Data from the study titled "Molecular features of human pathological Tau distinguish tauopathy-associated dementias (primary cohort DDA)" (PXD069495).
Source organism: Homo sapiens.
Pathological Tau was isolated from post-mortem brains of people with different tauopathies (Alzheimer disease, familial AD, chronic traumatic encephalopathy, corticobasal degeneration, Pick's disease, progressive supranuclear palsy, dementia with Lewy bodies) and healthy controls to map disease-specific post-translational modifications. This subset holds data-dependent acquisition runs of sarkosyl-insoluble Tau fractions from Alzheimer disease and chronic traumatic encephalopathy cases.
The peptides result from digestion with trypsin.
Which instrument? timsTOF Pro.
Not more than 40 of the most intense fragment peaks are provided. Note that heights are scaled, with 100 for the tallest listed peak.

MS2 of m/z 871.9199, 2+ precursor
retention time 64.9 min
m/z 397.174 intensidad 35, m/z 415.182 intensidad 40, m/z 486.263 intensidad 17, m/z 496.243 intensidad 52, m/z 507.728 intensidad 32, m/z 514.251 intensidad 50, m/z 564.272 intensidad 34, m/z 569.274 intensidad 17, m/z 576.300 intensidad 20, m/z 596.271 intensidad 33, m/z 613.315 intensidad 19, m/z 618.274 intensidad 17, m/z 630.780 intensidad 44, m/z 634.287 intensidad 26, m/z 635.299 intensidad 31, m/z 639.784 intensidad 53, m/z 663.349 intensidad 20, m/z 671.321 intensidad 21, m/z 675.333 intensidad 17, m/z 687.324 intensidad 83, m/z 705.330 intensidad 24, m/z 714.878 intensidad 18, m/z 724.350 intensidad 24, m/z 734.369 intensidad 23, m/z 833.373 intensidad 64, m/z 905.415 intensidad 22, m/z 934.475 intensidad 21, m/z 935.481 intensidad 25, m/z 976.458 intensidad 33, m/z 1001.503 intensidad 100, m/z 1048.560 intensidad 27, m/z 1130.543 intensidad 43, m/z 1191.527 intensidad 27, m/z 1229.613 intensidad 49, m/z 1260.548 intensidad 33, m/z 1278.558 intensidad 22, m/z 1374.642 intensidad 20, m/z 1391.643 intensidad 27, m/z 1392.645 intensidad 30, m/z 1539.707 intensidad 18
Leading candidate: YTPSGQAGAAASESLFVS, probable
Formula: C76H115N19O28; Precursor mass error: +5.4 ppm; Backbone bonds with an ion: 6 of 17; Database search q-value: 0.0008; From protein: Fructose-bisphosphate aldolase A (ALDOA, P04075); Location: 343-360; Protein's organism: Homo sapiens; Peptide ends: one end was not made by the enzyme; Stretches of unproven order: Y1-Q6, G8-A9, A10-E13, F16-S18
Peak identities:
m/z 397.174 intensidad 35 "none", m/z 415.182 intensidad 40 "none", m/z 486.263 intensidad 17 "none", m/z 496.243 intensidad 52 "none", m/z 507.728 intensidad 32 "none", m/z 514.251 intensidad 50 "none", m/z 564.272 intensidad 34 "none", m/z 569.274 intensidad 17 "none", m/z 576.300 intensidad 20 "none", m/z 596.271 intensidad 33 "none", m/z 613.315 intensidad 19 "none", m/z 618.274 intensidad 17 "none", m/z 630.780 intensidad 44 "none", m/z 634.287 intensidad 26 "b6", m/z 635.299 intensidad 31 "none", m/z 639.784 intensidad 53 "none", m/z 663.349 intensidad 20 "none", m/z 671.321 intensidad 21 "none", m/z 675.333 intensidad 17 "none", m/z 687.324 intensidad 83 "none", m/z 705.330 intensidad 24 "b7", m/z 714.878 intensidad 18 "none", m/z 724.350 intensidad 24 "none", m/z 734.369 intensidad 23 "none", m/z 833.373 intensidad 64 "b9", m/z 905.415 intensidad 22 "none", m/z 934.475 intensidad 21 "none", m/z 935.481 intensidad 25 "none", m/z 976.458 intensidad 33 "none", m/z 1001.503 intensidad 100 "none", m/z 1048.560 intensidad 27 "none", m/z 1130.543 intensidad 43 "none", m/z 1191.527 intensidad 27 "b13", m/z 1229.613 intensidad 49 "none", m/z 1260.548 intensidad 33 "b14-H2O", m/z 1278.558 intensidad 22 "b14", m/z 1374.642 intensidad 20 "b15-NH3", m/z 1391.643 intensidad 27 "b15", m/z 1392.645 intensidad 30 "b15 iso1", m/z 1539.707 intensidad 18 "none"